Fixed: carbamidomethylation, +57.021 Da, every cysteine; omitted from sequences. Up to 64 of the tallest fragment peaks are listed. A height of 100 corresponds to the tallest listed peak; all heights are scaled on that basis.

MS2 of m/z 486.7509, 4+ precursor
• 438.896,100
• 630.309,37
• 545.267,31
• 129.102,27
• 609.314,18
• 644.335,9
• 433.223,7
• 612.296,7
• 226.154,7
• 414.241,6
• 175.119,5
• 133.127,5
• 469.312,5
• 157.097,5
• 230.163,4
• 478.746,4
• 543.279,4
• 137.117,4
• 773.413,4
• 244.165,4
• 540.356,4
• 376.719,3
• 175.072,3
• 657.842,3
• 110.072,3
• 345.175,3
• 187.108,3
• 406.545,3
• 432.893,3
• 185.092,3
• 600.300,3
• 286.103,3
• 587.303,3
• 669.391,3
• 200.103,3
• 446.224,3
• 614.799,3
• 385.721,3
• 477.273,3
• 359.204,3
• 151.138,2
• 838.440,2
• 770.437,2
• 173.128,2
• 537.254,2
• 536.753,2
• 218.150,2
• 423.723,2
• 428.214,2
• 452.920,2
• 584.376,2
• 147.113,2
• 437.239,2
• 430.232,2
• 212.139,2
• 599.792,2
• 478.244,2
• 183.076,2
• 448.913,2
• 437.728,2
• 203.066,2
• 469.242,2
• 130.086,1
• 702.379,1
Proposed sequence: SPTKTDPKNEEEEKRR [very high]
Mods: none | Elemental formula: C79H134N26O31 | Monoisotopic mass: 1942.9708 Da | Error: +1.9 ppm | Bonds covered: 8 of 15 | Protein match: DBIRD complex subunit ZNF326 (ZNF326, Q5BKZ1) | Location: 270-285 | Residues the ladder does not order: S1-P2, T3-D6, N9-E10, K14-R15
Fragment annotation: 438.896 (y10^3+); 630.309 (b6); 545.267 (y8^2+); 609.314 (y9^2+); 612.296 (b6-H2O); 226.154 (internal-PK); 175.119 (y1); 157.097 (a2); 230.163 (y3^2+); 543.279 (internal-PTKTD); 657.842 (y10^2+); 345.175 (internal-KTD); 406.545 (y9^3+); 185.092 (b2); 587.303 (y14^3+); 446.224 (internal-TKTD); 359.204 (y5^2+); 537.254 (y8-NH3^2+ isotope); 536.753 (y8-NH3^2+); 423.723 (y6^2+); 469.242 (internal-PKNE)

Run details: Origin (species): Homo sapiens. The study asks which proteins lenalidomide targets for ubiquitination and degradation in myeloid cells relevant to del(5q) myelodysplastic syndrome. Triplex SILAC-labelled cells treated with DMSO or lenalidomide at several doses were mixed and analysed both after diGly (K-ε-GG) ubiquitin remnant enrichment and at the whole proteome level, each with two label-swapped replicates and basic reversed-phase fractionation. Conditions of this sample: extract: whole proteome; method: triplex SILAC (light/medium/heavy), basic reversed-phase fractionation, Q Exactive; silac mix: light DMSO, medium lenalidomide 1 uM, heavy lenalidomide 10 uM; fraction: 02. Proteins were digested with trypsin. Ion dissociation was performed by HCD.